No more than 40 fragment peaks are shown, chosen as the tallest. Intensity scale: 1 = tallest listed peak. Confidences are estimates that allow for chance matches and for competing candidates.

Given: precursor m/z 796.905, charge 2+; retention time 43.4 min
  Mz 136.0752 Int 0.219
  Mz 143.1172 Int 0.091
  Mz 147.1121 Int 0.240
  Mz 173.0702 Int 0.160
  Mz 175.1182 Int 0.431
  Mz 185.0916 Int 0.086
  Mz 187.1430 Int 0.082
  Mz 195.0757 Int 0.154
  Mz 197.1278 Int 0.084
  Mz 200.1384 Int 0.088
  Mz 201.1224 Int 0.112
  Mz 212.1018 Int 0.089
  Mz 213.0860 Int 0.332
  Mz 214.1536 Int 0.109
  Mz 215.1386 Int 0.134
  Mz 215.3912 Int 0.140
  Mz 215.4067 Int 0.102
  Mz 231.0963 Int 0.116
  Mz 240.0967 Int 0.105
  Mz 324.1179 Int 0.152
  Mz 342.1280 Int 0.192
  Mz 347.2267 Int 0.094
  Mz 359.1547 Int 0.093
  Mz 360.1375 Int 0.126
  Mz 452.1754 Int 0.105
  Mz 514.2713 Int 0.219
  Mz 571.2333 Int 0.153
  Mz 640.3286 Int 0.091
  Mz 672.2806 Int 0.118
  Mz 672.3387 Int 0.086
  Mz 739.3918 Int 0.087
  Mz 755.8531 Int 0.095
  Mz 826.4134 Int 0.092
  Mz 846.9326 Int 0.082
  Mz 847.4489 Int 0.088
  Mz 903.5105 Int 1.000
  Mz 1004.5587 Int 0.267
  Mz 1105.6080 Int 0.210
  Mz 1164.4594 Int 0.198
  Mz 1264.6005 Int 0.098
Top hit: [Acetyl]-STEQTTPSTGTLTVK
Chance of being right: 99%
Alternatives: none close
Modified residues: acetylation on the N-terminus
Calculated mass: 1591.7941 Da
Measured neutral mass: 1591.795 Da
Annotated peaks:
m/z 147.1121: y1
m/z 347.2267: y3
m/z 903.5105: y9
m/z 1004.5587: y10
m/z 1105.6080: y11
m/z 231.0963: b2
m/z 360.1375: b3
m/z 213.0860: b2-H2O
m/z 342.1280: b3-H2O
m/z 571.2333: b5-H2O
m/z 672.2806: b6-H2O
m/z 185.0916: int PS
m/z 187.1430: int TL-CO
m/z 197.1278: int TL-H2O
m/z 201.1224: int TV
m/z 215.1386: int TL
m/z 359.1547: int TEQ

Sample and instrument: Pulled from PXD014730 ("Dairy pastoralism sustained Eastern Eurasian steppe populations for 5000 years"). Dental calculus demineralized, proteins extracted with a modified SP3 protocol, digested and analysed by LC-MS/MS on a Thermo Q Exactive. Sample details: organism: Homo sapiens (ancient); material: dental calculus; extract: demineralized, SP3 protein extraction. The proteins were cleaved with trypsin. MS used: Q Exactive.